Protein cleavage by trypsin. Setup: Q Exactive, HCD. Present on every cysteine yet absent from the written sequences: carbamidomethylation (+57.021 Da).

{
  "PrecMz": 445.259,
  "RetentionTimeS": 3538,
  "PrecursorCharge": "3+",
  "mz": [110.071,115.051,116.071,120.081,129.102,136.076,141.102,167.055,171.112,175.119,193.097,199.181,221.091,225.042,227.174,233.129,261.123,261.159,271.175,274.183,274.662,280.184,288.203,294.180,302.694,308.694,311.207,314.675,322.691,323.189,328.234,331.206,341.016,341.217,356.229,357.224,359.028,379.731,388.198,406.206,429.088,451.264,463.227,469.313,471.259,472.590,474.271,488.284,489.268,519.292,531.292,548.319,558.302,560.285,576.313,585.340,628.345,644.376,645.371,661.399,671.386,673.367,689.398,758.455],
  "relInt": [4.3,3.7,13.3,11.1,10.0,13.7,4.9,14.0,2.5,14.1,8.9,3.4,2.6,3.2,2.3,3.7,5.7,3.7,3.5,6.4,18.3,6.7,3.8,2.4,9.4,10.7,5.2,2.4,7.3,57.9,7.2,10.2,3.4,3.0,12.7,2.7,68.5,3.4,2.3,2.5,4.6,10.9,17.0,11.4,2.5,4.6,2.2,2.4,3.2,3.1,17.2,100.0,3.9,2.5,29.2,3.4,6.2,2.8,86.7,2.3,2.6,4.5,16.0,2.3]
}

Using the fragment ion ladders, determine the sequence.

At charge 3+, a precursor m/z of 445.259 gives a neutral mass of 1332.755 Da.

y-ion series, C-terminus onward, starting at 19.018 (water plus a proton):
y1 175.119: +156.101 = R
y2 288.203: +113.084 = L/I
y3 451.264: +163.061 = Y
y4 548.319: +97.055 = P
y5 645.371: +97.052 = P
y6 758.455: +113.084 = L/I
From the end of the y ladder to the whole peptide (MH+): 575.31 = a gap, not read here

Here is the b series, read from the N-terminus and starting from a proton (1.007):
b2 221.091: +220.084 = maybe G + Y; order not shown
b 463.227: +242.136 = maybe E + L/I, or K + N; order not shown
b 576.313: +113.086 = L/I
b 689.398: +113.085 = L/I

What the steps support is [220.084][242.136]LLPPYLR; they leave the rest open. L = Leu or Ile.

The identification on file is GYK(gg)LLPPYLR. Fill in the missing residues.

Gap 220.084 -> GY (220.085)
Gap 242.136 -> K(gg) (242.138)
Calculated mass 1332.755 Da; observed 1332.755 Da.

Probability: 0.99
Explained peaks: 136.076 -> Y immonium, 175.119 -> y1, 193.097 -> a2, 199.181 -> internal LL-CO, 221.091 -> b2, 227.174 -> internal LL, 233.129 -> internal PY-CO, 261.123 -> internal PY, 271.175 -> y2-NH3, 274.662 -> y4(2+), 288.203 -> y2, 314.675 -> y5-NH3(2+), 323.189 -> y5(2+), 328.234 -> internal K(gg)L-CO, 356.229 -> internal K(gg)L, 379.731 -> y6(2+), 406.206 -> internal YK(gg), 451.264 -> y3, 463.227 -> b3, 469.313 -> internal K(gg)LL, 471.259 -> internal LPPY, 519.292 -> internal YK(gg)L, 531.292 -> y4-NH3, 548.319 -> y4, 558.302 -> b4-H2O, 576.313 -> b4, 628.345 -> y5-NH3, 645.371 -> y5, 661.399 -> a5, 671.386 -> b5-H2O, 689.398 -> b5, 758.455 -> y6